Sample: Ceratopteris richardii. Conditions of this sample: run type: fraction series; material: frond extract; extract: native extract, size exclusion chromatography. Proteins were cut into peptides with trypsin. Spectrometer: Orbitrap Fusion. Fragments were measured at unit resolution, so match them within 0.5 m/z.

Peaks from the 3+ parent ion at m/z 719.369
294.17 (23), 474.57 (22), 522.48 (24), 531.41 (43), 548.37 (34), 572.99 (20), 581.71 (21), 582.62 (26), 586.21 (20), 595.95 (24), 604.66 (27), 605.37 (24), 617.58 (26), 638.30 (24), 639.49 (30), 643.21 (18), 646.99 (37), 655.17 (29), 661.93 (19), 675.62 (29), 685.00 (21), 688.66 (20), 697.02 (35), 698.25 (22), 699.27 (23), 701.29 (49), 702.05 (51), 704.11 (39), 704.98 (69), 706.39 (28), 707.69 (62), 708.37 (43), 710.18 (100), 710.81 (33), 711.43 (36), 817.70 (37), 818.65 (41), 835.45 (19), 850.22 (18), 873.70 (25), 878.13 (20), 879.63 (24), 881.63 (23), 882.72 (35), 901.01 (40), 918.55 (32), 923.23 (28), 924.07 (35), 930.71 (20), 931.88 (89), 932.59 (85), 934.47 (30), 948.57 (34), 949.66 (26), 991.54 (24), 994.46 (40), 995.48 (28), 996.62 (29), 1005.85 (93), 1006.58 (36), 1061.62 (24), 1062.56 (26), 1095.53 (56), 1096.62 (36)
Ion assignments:
294.17 → y2
522.48 → b10-18^2
531.41 → b10^2
548.37 → y9^2
572.99 → b11-18^2
581.71 → b11^2
595.95 → y10-18^2
639.49 → b12^2
697.02 → b13^2
706.39 → b7
818.65 → b15^2
835.45 → b8
879.63 → y7
882.72 → b16^2
923.23 → b17-18^2
931.88 → b17^2
948.57 → b9
949.66 → b9 M+1
994.46 → y8
995.48 → y8 M+1
996.62 → b18-18^2
1005.85 → b18^2
1061.62 → b10
1095.53 → y9
1096.62 → y9 M+1
Leading candidate: LSHPALSEILTDDDQQVFK
How sure: confident, 99%
Alternative assignments: none in contention
Modifications: none; Formula: C95H150N24O33; Calculated monoisotopic mass: 2155.0797 Da; Protein: Uncharacterized protein (KP509_23G082800, A0A8T2S3S1); Taxon: Ceratopteris richardii; Measured neutral mass: 2155.085 Da; Stretches of unproven order: L1-S7, D14-Q15